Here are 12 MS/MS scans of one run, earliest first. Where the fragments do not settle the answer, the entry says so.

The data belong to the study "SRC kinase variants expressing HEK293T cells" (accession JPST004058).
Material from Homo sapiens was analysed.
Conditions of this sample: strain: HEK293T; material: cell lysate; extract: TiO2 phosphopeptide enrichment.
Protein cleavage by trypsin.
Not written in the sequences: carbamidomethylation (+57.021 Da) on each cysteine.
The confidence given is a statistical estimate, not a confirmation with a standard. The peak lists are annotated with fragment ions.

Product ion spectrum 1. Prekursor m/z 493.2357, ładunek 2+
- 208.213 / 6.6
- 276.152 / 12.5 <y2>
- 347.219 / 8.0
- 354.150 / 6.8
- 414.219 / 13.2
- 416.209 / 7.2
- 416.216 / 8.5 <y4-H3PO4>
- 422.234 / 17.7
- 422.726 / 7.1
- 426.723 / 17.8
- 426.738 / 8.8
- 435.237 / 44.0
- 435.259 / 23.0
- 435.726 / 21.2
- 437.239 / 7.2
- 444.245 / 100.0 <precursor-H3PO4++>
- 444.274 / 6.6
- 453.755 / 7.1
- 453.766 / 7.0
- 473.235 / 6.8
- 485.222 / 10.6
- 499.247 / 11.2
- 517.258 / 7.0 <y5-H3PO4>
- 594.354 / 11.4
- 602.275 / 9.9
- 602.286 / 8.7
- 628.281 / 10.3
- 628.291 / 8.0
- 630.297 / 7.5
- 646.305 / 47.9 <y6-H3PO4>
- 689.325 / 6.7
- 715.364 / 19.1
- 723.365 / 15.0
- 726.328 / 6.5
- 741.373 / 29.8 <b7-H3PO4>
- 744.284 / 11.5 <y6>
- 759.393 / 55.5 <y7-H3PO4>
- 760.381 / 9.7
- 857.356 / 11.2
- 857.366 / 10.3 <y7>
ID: KIETS[+79.9663]AEK [0.80]; KIET[+79.9663]SAEK [0.15]
Localization is not certain.
From protein: Tetratricopeptide repeat protein 14 (TTC14, Q96N46)
Neutral mass: 984.457 Da

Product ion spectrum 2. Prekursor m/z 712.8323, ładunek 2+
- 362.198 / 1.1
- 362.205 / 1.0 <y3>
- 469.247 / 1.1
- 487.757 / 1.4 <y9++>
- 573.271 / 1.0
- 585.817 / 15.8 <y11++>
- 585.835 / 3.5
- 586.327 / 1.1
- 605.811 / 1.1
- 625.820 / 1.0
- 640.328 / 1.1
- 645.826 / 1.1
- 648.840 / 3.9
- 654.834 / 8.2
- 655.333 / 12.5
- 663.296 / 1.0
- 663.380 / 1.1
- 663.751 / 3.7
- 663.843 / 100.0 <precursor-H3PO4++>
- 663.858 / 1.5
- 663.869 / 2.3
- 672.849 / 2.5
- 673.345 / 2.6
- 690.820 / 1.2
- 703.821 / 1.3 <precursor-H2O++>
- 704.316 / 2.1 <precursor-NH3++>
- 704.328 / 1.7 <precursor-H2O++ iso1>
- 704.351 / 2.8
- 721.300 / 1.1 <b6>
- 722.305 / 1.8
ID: SS[+79.9663]PVNRPSSATNK [0.75]; S[+79.9663]SPVNRPSSATNK [0.15]
Localization is not certain.
From protein: E1A-binding protein p400 (EP400, Q96L91)
Neutral mass: 1423.650 Da

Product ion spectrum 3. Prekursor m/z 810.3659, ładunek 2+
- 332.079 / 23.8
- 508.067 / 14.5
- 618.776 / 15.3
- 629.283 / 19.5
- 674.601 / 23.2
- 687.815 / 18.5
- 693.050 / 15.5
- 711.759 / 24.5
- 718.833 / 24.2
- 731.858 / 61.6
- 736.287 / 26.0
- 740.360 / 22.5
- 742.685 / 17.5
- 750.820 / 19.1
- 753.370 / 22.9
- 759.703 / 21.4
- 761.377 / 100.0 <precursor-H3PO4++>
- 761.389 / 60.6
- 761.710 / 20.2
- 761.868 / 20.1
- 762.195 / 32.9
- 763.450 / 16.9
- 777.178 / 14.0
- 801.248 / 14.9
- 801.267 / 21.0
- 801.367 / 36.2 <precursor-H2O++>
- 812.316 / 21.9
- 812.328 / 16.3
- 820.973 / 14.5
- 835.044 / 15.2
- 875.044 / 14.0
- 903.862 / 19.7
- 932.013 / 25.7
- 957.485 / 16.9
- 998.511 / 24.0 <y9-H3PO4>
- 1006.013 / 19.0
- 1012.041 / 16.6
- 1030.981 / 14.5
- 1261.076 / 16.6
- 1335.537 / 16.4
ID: LSGEHSESST[+79.9663]PRPR [0.20]; LSGEHSESS[+79.9663]TPRPR [0.15]; LSGEHSES[+79.9663]STPRPR [0.10]; LSGEHS[+79.9663]ESSTPRPR [0.10]
Localization is not certain.
Neutral mass: 1618.717 Da

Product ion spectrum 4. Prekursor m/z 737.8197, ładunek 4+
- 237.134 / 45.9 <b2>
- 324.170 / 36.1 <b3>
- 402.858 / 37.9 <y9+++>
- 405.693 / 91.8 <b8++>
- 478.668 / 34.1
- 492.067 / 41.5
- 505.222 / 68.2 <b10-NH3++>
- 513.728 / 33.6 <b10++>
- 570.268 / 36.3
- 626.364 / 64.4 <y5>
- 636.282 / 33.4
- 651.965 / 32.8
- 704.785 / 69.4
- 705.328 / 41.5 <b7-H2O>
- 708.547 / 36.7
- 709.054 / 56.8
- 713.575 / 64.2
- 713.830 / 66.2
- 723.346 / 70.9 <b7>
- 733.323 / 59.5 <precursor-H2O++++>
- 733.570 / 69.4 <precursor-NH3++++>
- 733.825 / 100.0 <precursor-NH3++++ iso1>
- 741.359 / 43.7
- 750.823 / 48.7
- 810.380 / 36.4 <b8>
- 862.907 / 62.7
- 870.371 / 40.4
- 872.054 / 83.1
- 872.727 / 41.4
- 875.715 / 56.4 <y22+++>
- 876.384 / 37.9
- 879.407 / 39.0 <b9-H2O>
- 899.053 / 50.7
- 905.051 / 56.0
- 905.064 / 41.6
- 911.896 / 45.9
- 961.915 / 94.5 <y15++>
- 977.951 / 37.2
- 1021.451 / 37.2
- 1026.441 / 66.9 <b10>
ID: VHSPSSQSSETDQENEREQS[+79.9663]PEKPR [0.85]
PTMs: phosphorylation on S20
Bond coverage: 7 of 24
From protein: Msx2-interacting protein (SPEN, Q96T58)
Neutral mass: 2947.250 Da
Order not fixed by the main ion series: V1-H2, P4-Q7, S9-E10, T11-E16, R17-S20, P21-R25

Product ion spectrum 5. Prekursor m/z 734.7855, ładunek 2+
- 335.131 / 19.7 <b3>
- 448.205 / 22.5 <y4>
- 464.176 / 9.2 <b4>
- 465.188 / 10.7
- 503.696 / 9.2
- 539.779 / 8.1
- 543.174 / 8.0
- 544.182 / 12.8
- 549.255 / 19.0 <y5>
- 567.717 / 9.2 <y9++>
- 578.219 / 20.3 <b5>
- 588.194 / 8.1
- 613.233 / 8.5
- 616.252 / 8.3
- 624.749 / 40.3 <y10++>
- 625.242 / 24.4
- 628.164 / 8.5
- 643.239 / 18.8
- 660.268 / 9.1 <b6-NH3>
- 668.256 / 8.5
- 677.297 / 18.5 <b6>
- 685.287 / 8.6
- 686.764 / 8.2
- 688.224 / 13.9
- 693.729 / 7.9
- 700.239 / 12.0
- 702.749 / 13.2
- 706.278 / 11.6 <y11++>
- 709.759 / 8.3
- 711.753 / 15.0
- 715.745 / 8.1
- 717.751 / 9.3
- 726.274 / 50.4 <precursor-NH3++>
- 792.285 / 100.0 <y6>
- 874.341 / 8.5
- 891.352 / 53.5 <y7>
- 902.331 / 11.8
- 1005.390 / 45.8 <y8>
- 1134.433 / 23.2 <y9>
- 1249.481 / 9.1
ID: GYNENVY[+79.9663]TEDGK [0.99]
PTMs: phosphorylation on Y7
Bond coverage: 8 of 11
From protein: Mediator of RNA polymerase II transcription subunit 27 (MED27, Q6P2C8)
Neutral mass: 1467.556 Da
Order not fixed by the main ion series: E9-K12

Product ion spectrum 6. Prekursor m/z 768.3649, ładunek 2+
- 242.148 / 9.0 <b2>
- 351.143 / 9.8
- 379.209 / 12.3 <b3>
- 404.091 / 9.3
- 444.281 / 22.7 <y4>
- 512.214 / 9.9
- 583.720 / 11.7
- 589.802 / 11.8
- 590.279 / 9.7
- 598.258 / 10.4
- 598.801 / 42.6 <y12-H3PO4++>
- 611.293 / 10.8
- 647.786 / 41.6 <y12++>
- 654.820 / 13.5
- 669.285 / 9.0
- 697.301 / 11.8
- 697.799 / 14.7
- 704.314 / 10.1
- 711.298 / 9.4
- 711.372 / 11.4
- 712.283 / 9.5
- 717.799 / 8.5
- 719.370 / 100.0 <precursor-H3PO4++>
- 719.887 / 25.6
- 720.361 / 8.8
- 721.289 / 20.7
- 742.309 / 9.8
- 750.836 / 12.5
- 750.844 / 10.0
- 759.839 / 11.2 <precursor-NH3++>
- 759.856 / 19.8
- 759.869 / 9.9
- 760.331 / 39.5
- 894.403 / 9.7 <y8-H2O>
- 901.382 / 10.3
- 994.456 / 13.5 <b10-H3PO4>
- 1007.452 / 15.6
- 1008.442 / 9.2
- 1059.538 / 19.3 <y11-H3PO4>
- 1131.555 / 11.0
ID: LQHGSTETAS[+79.9663]PSIK [0.45]; LQHGS[+79.9663]TETASPSIK [0.05]; LQHGSTET[+79.9663]ASPSIK [0.05]
Localization is not certain.
Neutral mass: 1534.715 Da

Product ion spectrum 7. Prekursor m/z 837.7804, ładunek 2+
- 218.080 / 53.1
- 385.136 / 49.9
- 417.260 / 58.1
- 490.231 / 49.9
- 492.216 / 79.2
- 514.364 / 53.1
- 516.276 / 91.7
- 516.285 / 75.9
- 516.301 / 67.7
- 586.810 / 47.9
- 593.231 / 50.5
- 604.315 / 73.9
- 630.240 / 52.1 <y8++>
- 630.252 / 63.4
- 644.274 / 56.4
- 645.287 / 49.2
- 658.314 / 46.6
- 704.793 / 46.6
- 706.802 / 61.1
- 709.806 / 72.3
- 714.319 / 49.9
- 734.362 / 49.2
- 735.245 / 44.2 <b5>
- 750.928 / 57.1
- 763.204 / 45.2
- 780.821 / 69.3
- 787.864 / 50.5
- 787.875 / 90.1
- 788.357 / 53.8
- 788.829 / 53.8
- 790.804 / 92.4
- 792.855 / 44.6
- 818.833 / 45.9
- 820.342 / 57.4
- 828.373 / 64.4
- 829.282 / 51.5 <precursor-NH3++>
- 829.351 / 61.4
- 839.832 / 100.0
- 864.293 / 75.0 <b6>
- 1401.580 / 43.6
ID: GY[+79.9663]DRYEDY[+79.9663]DYR [0.55]; GY[+79.9663]DRYEDYDY[+79.9663]R [0.20]; GYDRY[+79.9663]EDY[+79.9663]DYR [0.05]
Localization is not certain.
From protein: Transformer-2 protein homolog alpha (TRA2A, Q13595)
Neutral mass: 1673.546 Da

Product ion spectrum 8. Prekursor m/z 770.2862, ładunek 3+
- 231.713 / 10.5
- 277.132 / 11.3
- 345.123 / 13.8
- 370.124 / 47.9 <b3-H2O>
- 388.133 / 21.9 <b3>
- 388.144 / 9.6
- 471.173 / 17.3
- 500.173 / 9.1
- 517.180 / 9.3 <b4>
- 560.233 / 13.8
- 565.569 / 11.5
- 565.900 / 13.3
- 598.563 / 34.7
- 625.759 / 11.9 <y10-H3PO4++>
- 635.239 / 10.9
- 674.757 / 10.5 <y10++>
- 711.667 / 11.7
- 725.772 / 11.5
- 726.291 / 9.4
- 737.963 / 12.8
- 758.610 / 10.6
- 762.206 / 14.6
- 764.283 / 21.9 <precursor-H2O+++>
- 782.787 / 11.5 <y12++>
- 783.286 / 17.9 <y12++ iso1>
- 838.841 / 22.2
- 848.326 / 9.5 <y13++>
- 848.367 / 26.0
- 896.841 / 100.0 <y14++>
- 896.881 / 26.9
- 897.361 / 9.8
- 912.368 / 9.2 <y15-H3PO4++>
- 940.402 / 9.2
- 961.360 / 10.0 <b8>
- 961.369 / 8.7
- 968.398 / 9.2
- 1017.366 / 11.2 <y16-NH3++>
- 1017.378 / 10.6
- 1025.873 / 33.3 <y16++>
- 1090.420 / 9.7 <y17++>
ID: EEEEPMDTSS[+79.9663]VTHT[+79.9663]EHYK [0.10]; EEEEPMDTSS[+79.9663]VTHTEHY[+79.9663]K [0.10]; EEEEPMDTS[+79.9663]SVTHT[+79.9663]EHYK [0.10]; EEEEPMDTSSVTHT[+79.9663]EHY[+79.9663]K [0.10]
Localization is not certain.
Neutral mass: 2307.837 Da

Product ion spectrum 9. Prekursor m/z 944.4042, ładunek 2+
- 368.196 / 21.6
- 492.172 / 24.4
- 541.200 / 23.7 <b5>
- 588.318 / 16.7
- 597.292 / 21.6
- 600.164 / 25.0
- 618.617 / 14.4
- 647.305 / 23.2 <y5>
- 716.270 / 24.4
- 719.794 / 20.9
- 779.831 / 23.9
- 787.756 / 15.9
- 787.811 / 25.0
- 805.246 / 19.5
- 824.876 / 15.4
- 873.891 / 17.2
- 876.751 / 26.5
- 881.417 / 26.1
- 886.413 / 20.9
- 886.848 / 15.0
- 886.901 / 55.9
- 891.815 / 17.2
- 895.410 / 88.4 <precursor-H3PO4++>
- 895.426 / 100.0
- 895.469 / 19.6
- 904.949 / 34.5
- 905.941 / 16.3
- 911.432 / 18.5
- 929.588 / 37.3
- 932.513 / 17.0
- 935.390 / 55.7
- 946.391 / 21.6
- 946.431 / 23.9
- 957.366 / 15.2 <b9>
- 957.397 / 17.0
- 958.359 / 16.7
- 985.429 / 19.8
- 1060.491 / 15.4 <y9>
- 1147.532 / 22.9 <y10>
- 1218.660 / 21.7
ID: KSS[+79.9663]TGEASENGLEDIDR [0.35]; KS[+79.9663]STGEASENGLEDIDR [0.30]; KSST[+79.9663]GEASENGLEDIDR [0.15]
Localization is not certain.
From protein: Ribosome quality control complex subunit TCF25 (TCF25, Q9BQ70)
Neutral mass: 1886.794 Da

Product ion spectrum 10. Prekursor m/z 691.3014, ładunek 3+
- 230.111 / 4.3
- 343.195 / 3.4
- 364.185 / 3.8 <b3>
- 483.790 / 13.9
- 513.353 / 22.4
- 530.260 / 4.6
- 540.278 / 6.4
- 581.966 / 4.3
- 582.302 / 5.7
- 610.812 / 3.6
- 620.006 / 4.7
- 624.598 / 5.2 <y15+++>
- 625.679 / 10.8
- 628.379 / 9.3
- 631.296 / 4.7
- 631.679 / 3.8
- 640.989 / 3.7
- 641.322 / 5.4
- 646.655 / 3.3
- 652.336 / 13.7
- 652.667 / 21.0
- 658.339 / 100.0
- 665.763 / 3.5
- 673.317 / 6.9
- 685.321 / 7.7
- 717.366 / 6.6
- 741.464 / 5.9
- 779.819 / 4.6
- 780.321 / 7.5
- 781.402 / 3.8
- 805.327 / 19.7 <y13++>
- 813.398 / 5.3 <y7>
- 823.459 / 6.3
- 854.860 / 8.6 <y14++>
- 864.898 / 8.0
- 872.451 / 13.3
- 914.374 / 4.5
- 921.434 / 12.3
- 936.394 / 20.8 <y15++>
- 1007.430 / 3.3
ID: SLYVAEY[+79.9663]HSEPVEDEKP [0.80]; SLYVAEYHS[+79.9663]EPVEDEKP [0.10]
Localization is not certain.
From protein: Probable ATP-dependent RNA helicase DDX6 (DDX6, P26196)
Neutral mass: 2070.882 Da

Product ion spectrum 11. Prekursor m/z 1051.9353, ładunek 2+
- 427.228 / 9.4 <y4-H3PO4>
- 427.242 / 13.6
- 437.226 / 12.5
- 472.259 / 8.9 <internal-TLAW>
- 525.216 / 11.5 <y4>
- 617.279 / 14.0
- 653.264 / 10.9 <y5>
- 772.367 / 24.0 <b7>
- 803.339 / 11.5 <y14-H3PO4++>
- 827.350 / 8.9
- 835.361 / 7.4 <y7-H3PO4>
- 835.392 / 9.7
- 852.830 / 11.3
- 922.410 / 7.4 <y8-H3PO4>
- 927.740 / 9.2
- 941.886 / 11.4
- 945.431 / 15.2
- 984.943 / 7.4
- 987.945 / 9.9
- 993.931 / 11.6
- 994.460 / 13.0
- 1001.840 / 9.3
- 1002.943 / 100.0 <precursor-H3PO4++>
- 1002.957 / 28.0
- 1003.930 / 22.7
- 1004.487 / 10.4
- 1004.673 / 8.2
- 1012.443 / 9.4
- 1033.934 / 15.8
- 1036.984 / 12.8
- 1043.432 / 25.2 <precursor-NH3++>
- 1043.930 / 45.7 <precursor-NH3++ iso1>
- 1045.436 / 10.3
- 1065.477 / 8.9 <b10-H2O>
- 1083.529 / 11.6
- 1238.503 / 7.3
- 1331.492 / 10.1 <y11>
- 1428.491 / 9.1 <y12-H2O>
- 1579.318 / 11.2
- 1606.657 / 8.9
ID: NATLAWDSSHSS[+79.9663]IQNS[+79.9663]PK [0.45]; NATLAWDSSHS[+79.9663]SIQNS[+79.9663]PK [0.20]; NATLAWDSS[+79.9663]HSSIQNS[+79.9663]PK [0.10]; NATLAWDS[+79.9663]SHSSIQNS[+79.9663]PK [0.10]
Localization is not certain.
From protein: ATP-binding cassette sub-family C member 5 (ABCC5, O15440)
Neutral mass: 2101.856 Da

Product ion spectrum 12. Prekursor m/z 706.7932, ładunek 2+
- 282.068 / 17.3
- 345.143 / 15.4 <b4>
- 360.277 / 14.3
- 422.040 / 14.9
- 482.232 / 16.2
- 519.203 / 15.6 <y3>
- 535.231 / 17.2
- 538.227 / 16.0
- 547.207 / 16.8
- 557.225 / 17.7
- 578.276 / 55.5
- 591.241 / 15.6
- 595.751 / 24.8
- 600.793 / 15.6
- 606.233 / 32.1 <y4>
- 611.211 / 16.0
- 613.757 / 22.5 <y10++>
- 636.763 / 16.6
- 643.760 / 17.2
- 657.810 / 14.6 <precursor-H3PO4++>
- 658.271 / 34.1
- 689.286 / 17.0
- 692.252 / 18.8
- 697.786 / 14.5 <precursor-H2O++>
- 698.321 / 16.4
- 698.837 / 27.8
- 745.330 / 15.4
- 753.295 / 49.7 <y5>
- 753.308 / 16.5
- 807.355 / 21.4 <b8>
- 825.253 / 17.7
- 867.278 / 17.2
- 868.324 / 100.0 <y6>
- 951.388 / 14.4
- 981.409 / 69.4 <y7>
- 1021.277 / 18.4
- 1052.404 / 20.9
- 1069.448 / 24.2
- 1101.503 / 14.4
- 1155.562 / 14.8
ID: ADGTSLDFSTY[+79.9663]R [0.99]
PTMs: phosphorylation on Y11
Bond coverage: 7 of 11
From protein: Outer kinetochore KNL1 complex subunit KNL1 (KNL1, Q8NG31)
Neutral mass: 1411.572 Da
Order not fixed by the main ion series: A1-D2, G3-T4, T10-R12